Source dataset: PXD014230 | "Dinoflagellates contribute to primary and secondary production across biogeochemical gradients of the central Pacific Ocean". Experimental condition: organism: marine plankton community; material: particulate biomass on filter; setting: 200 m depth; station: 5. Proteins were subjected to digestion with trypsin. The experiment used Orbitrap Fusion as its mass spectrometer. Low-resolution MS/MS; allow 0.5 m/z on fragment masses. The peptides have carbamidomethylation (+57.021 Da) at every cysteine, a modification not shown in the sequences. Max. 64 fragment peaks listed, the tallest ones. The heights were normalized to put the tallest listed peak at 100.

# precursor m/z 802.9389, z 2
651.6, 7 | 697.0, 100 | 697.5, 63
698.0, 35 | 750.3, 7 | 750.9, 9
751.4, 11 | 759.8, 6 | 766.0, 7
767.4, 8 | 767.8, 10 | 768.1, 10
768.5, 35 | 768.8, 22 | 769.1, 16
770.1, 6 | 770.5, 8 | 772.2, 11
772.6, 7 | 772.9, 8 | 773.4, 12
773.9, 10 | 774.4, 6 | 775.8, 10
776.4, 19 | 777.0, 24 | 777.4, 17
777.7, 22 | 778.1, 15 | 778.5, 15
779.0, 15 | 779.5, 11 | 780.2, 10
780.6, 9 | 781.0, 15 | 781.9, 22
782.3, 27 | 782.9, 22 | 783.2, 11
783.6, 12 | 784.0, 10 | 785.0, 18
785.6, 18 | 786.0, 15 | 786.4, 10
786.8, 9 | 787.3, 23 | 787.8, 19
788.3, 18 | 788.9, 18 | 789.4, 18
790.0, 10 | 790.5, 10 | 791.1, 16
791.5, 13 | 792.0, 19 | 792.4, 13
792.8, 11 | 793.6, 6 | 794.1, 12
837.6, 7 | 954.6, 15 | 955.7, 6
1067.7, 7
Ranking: {"LVPEVLSVCSVQFK": "90%"}
Formula: C73H121N17O21S | Monoisotopic mass: 1603.8644 Da | Precursor error: -0.7 ppm | Matched intensity: 19% | Backbone bonds with an ion: 4 of 13 | Observed mass: 1603.863 Da
Annotation:
651.6, 7 "b6" | 697.0, 100 "y12(2+)" | 697.5, 63 "?"
698.0, 35 "?" | 750.3, 7 "y6-H2O" | 750.9, 9 "?"
751.4, 11 "?" | 759.8, 6 "?" | 766.0, 7 "?"
767.4, 8 "?" | 767.8, 10 "?" | 768.1, 10 "?"
768.5, 35 "y6" | 768.8, 22 "?" | 769.1, 16 "?"
770.1, 6 "?" | 770.5, 8 "?" | 772.2, 11 "?"
772.6, 7 "?" | 772.9, 8 "?" | 773.4, 12 "?"
773.9, 10 "?" | 774.4, 6 "?" | 775.8, 10 "?"
776.4, 19 "?" | 777.0, 24 "?" | 777.4, 17 "?"
777.7, 22 "?" | 778.1, 15 "?" | 778.5, 15 "?"
779.0, 15 "?" | 779.5, 11 "?" | 780.2, 10 "?"
780.6, 9 "?" | 781.0, 15 "?" | 781.9, 22 "?"
782.3, 27 "?" | 782.9, 22 "?" | 783.2, 11 "?"
783.6, 12 "?" | 784.0, 10 "?" | 785.0, 18 "?"
785.6, 18 "?" | 786.0, 15 "?" | 786.4, 10 "?"
786.8, 9 "?" | 787.3, 23 "?" | 787.8, 19 "?"
788.3, 18 "?" | 788.9, 18 "?" | 789.4, 18 "?"
790.0, 10 "?" | 790.5, 10 "?" | 791.1, 16 "?"
791.5, 13 "?" | 792.0, 19 "?" | 792.4, 13 "?"
792.8, 11 "?" | 793.6, 6 "?" | 794.1, 12 "parent-H2O(2+)"
837.6, 7 "b8" | 954.6, 15 "y8" | 955.7, 6 "y8 isotope"
1067.7, 7 "y9"